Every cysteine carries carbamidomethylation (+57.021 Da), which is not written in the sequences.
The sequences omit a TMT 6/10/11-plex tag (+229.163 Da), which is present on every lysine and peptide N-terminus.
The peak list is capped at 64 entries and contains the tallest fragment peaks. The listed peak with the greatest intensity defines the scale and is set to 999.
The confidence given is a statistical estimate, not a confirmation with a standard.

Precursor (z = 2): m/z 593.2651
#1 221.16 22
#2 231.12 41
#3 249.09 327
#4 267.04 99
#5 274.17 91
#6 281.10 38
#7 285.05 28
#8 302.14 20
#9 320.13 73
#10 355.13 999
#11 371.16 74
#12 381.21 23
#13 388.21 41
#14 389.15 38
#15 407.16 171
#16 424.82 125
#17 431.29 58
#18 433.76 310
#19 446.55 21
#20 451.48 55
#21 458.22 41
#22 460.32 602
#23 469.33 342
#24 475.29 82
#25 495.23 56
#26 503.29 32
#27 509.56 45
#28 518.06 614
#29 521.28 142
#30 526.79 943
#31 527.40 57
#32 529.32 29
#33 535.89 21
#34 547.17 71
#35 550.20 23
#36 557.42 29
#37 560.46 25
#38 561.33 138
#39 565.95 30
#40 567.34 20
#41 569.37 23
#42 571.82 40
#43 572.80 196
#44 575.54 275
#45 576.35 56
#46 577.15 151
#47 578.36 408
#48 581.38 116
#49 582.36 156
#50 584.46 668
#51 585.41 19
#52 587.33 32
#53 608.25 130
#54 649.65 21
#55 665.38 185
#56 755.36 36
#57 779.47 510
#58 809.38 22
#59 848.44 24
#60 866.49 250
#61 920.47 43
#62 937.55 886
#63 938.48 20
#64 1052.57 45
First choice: SNFSNSADD - secure, 99%
Cleavages seen: 7 of 8
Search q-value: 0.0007
From protein: Chromobox protein homolog 5 (CBX5, P45973)
Residues: 92-100
Organism: Homo sapiens
Specificity: one end was not made by the enzyme
Identified fragments:
#1 221.16 22 <?>
#2 231.12 41 <y2-H2O>
#3 249.09 327 <y2>
#4 267.04 99 <?>
#5 274.17 91 <?>
#6 281.10 38 <?>
#7 285.05 28 <?>
#8 302.14 20 <y3-H2O>
#9 320.13 73 <y3>
#10 355.13 999 <?>
#11 371.16 74 <?>
#12 381.21 23 <?>
#13 388.21 41 <?>
#14 389.15 38 <?>
#15 407.16 171 <y4>
#16 424.82 125 <?>
#17 431.29 58 <b2>
#18 433.76 310 <?>
#19 446.55 21 <?>
#20 451.48 55 <?>
#21 458.22 41 <?>
#22 460.32 602 <?>
#23 469.33 342 <?>
#24 475.29 82 <?>
#25 495.23 56 <?>
#26 503.29 32 <y5-H2O>
#27 509.56 45 <?>
#28 518.06 614 <?>
#29 521.28 142 <y5>
#30 526.79 943 <?>
#31 527.40 57 <?>
#32 529.32 29 <?>
#33 535.89 21 <?>
#34 547.17 71 <?>
#35 550.20 23 <?>
#36 557.42 29 <?>
#37 560.46 25 <b3-H2O>
#38 561.33 138 <b3-NH3>
#39 565.95 30 <?>
#40 567.34 20 <?>
#41 569.37 23 <?>
#42 571.82 40 <?>
#43 572.80 196 <?>
#44 575.54 275 <?>
#45 576.35 56 <?>
#46 577.15 151 <?>
#47 578.36 408 <b3>
#48 581.38 116 <?>
#49 582.36 156 <?>
#50 584.46 668 <p-H2O++>
#51 585.41 19 <?>
#52 587.33 32 <?>
#53 608.25 130 <y6>
#54 649.65 21 <?>
#55 665.38 185 <b4>
#56 755.36 36 <y7>
#57 779.47 510 <b5>
#58 809.38 22 <?>
#59 848.44 24 <b6-H2O>
#60 866.49 250 <b6>
#61 920.47 43 <b7-NH3>
#62 937.55 886 <b7>
#63 938.48 20 <b7 M+1>
#64 1052.57 45 <b8>

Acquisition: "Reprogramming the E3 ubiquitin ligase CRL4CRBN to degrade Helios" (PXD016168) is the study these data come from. The sample was taken from Homo sapiens. Conditions of this sample: run type: fraction series; strain: Jurkat; material: cells; health: T-cell acute lymphoblastic leukemia cell line; time: 4 hours; tmt channels: vehicle (DMSO) x3, ALV1 1 µM, ALV2 1 µM; fraction: 17. Digestion of the proteins employed trypsin. The mass spectrometer used was Orbitrap Fusion Lumos, with CID as the fragmentation method. Fragment tolerance: 0.5 m/z.